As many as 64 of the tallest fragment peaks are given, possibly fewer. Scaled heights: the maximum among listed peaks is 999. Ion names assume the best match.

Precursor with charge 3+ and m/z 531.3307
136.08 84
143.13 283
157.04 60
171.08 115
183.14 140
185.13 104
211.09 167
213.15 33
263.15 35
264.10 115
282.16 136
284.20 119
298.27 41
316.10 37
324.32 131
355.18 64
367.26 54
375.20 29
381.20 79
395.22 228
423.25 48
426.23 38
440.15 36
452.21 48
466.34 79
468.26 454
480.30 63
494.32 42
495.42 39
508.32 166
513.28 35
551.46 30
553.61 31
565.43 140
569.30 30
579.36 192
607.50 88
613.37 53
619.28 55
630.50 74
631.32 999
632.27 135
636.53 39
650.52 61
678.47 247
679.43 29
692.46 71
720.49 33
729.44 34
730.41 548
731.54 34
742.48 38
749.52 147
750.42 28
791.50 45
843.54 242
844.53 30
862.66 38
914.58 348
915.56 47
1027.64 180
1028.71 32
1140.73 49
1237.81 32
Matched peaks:
- y1, 185.13
- y2, 282.16
- y3, 381.20
- y4, 468.26
- y5, 631.32
- y6, 730.41
- y7, 843.54
- y8, 914.58
- y9, 1027.64
- y10, 1140.73
- y11, 1237.81
- y11 2+, 619.28
- b2, 171.08
- b3, 284.20
- b4, 355.18
- b5, 452.21
- b6, 565.43
- b7, 678.47
- b8, 749.52
- b8 2+, 375.20
- b9, 862.66
- y2-H2O, 264.10
- y5-H2O, 613.37
- a2, 143.13
- immonium Y, 136.08
- y5 13C, 632.27
- b7 13C, 679.43
- b8 13C, 750.42
- y8 13C, 915.56
- y9 13C, 1028.71
Candidates, best first:
* AVLAPLIALVYSVPR(+10), secure, 99%
PTMs: a heavy SILAC label on R15
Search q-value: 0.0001
Source protein: Thioredoxin-related transmembrane protein 2 (TMX2, Q9Y320)
Protein positions: 2-16
Species: Homo sapiens
Residues the ladder does not order: A1-V2

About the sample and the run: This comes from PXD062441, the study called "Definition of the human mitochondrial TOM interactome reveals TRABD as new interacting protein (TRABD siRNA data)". The biological material was derived from Homo sapiens. Conditions of this sample: strain: HEK293 Flp-In T-REx; material: whole cell lysate; medium: SILAC DMEM high glucose with 10% dialyzed FBS; time: 72 h after siRNA transfection; silac mix: TRABD siRNA versus non-targeting siRNA. Protein cleavage by trypsin. Fragmentation was carried out by HCD, with Orbitrap Ascend as the instrument. Fragments were measured at unit resolution, so match them within 0.5 m/z.